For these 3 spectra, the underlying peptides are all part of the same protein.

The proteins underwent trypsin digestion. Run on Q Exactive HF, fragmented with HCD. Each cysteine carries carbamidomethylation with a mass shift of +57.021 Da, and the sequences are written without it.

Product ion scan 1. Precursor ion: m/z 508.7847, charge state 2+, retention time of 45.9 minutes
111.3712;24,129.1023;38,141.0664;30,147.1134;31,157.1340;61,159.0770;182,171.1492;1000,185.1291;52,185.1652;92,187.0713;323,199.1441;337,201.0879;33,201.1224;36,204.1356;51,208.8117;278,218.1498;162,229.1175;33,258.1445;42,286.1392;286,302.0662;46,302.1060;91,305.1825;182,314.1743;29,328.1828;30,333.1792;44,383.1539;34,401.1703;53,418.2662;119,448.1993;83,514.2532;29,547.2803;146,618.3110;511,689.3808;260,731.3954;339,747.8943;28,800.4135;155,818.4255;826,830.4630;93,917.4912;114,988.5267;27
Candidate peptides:
1. VVEAAELTGK (confidence 0.99)
Annotation:
129.1023	y(1)-H2O
141.0664	internal TG-H2O
147.1134	y(1)
159.0770	internal TG
171.1492	a(2)
199.1441	b(2)
201.0879	internal EA
201.1224	internal VE-CO
204.1356	y(2)
229.1175	internal VE
305.1825	y(3)
328.1828	b(3)
418.2662	y(4)
689.3808	y(7)
800.4135	y(8)-H2O
818.4255	y(8)
917.4912	y(9)
Another precursor seems to contribute: GEVLAVDDAK/2 at m/z 508.77, with b(2) 187.0713, y(2) 218.1498, b(3) 286.1392, y(3) 333.1792, y(6) 618.3110, y(7) 731.3954, y(8) 830.4630

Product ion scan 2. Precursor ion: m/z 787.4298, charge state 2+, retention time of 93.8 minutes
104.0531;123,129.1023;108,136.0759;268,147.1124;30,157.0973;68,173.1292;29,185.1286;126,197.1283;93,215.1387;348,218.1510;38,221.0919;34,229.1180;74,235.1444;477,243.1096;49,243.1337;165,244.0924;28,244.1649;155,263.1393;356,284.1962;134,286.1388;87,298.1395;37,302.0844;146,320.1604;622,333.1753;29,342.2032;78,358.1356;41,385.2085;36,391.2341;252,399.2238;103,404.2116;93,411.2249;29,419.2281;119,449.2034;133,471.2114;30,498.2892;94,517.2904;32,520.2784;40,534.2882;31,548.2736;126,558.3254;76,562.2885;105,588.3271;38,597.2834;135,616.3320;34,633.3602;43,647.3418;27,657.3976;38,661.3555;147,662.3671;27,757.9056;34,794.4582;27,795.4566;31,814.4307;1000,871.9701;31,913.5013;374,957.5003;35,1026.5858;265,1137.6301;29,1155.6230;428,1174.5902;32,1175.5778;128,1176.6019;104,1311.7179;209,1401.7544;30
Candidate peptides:
1. VYGVEIVPEAIADAK (confidence 0.99)
Annotation:
129.1023	y(1)-H2O
136.0759	imm(Y)
147.1124	y(1)
157.0973	internal GV
185.1286	internal AI
197.1283	internal VP
215.1387	internal EI-CO
218.1510	y(2)
221.0919	internal YG
229.1180	internal VE
235.1444	a(2)
243.1337	internal EI
263.1393	b(2)
286.1388	internal GVE
298.1395	internal PEA
320.1604	b(3)
333.1753	y(3)
342.2032	internal VEI
385.2085	internal EAIA
391.2341	a(4)
399.2238	internal GVEI
404.2116	y(4)
411.2249	internal PEAI
419.2281	b(4)
449.2034	internal YGVE
517.2904	y(5)
520.2784	a(5)
548.2736	b(5)
588.3271	y(6)
597.2834	internal PEAIAD
633.3602	a(6)
661.3555	b(6)
814.4307	y(8)
913.5013	y(9)
1026.5858	y(10)
1137.6301	y(11)-H2O
1155.6230	y(11)
1311.7179	y(13)

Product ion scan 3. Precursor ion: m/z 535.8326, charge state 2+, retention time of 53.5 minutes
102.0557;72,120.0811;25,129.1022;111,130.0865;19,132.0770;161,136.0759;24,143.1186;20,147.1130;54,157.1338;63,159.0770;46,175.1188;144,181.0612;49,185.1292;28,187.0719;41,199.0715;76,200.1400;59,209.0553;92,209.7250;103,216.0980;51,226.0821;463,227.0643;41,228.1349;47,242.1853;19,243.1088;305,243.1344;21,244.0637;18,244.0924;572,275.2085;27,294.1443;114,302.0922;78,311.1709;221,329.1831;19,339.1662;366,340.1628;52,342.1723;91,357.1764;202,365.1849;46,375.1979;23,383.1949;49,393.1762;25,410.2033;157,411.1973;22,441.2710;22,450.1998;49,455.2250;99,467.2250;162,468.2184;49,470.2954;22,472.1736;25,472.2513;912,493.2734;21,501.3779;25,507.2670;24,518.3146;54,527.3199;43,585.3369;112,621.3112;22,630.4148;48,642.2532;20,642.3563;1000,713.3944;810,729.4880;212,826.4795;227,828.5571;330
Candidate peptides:
1. NQVVELLKK (confidence 0.99)
Annotation:
102.0557	imm(E)
129.1022	y(1)-H2O
130.0865	y(1)-NH3
147.1130	y(1)
226.0821	b(2)-NH3
243.1088	b(2)
275.2085	y(2)
470.2954	y(8)-NH3^2
501.3779	y(4)
527.3199	precursor-NH3^2
630.4148	y(5)
729.4880	y(6)
828.5571	y(7)
Another precursor seems to contribute: ENLAGLPAER/2 at m/z 535.28, with y(1) 175.1188, b(2) 244.0924, b(3) 357.1764, y(3) 375.1979, y(4) 472.2513, y(5) 585.3369, y(6) 642.3563, y(7) 713.3944, y(8) 826.4795

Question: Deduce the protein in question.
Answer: 23S rRNA (Uracil-5-)-methyltransferase RumA (BSQ49_01930, A0A3Q8CC92, Liquorilactobacillus hordei).

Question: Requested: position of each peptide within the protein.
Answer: NQVVELLKK (101-109), VVEAAELTGK (299-308), VYGVEIVPEAIADAK (332-346).

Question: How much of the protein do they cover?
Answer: 34 of 458 residues, which is 7%.